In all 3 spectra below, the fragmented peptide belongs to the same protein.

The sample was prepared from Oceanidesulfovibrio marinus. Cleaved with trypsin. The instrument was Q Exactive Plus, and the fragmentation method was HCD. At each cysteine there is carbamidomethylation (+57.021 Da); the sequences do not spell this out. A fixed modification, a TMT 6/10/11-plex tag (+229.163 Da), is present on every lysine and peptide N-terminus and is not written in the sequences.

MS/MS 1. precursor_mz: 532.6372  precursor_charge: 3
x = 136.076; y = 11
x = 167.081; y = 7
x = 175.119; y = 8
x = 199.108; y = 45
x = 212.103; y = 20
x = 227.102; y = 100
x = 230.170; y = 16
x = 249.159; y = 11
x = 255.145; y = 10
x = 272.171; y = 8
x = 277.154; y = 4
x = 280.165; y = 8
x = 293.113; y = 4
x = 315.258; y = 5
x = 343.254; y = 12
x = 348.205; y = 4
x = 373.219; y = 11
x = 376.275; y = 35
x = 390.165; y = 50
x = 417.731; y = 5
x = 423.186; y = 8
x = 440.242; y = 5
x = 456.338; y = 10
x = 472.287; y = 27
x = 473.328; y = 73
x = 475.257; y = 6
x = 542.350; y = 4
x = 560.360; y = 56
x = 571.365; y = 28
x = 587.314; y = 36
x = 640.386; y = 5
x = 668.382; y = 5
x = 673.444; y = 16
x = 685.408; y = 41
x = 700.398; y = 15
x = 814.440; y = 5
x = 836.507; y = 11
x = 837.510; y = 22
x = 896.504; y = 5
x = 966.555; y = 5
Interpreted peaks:
y(1) 175.12
intact tag 230.17
y(2)-NH3 255.15
y(2) 272.17
a(1) 315.26
b(1) 343.25
y(3) 373.22
b(2) 456.34
y(4) 472.29
b(3) 571.37
y(5) 587.31
b(4)-NH3 668.38
b(4) 685.41
y(6) 700.40
y(7) 814.44
b(6) 896.50
Peptide candidates:
  IIDNPNIDVTPR (near certain, 99%)

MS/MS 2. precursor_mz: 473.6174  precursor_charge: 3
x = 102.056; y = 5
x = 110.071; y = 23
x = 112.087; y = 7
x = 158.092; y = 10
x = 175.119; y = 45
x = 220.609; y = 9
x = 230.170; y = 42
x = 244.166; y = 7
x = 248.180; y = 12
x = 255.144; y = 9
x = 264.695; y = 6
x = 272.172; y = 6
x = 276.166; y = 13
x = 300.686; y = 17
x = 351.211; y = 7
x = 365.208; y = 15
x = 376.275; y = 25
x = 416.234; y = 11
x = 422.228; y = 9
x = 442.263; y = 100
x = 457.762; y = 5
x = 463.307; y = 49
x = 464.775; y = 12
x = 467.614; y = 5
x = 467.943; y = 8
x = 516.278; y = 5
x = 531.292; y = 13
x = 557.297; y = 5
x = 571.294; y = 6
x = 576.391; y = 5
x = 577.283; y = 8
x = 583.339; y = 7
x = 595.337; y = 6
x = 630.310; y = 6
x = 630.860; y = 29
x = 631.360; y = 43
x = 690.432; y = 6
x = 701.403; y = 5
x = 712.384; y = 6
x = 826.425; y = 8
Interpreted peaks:
Imm-E 102.06
Imm-R-NH3 112.09
intact tag 230.17
b(3)^2 300.69
b(4)^2 365.21
y(1) 376.28
b(5)^2 422.23
y(2) 463.31
parent-H2O^3 467.61
parent-NH3^3 467.94
y(3) 576.39
b(3)-NH3 583.34
y(4) 690.43
b(4)-NH3 712.38
b(5)-NH3 826.43
Peptide candidates:
  VRDENISK (near certain, 99%)

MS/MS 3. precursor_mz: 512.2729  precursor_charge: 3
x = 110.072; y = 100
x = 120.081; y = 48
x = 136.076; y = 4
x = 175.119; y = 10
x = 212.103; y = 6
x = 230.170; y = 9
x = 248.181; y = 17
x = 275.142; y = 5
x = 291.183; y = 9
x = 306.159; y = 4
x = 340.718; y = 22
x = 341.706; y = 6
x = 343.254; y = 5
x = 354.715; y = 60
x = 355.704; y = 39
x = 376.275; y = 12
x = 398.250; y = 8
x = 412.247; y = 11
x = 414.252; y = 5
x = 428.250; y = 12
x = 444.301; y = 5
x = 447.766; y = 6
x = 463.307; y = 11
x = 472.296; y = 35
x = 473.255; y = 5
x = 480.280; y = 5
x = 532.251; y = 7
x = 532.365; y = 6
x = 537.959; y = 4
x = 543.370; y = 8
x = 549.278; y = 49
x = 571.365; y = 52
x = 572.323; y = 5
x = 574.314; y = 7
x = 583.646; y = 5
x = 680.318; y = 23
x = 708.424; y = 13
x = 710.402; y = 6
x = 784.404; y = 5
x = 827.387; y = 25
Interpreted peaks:
Imm-H 110.07
Imm-F 120.08
Imm-Y 136.08
y(1) 175.12
PN internal 212.10
intact tag 230.17
y(4)^2 275.14
b(1) 343.25
b(4)^2 354.72
b(5)^2 428.25
a(2) 444.30
b(2) 472.30
a(3) 543.37
y(4) 549.28
b(3) 571.37
y(5) 680.32
b(4) 708.42
y(6) 827.39
Peptide candidates:
  LEVHFMPNYR (near certain, 99%)

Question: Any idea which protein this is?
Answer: Alpha-1,4 glucan phosphorylase (DQK91_00720, A0A6P1ZKK9).

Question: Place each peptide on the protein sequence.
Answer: VRDENISK (284-291), IIDNPNIDVTPR (602-613), LEVHFMPNYR (652-661).

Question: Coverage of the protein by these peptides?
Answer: The covered part amounts to 30 of 843 residues (4%).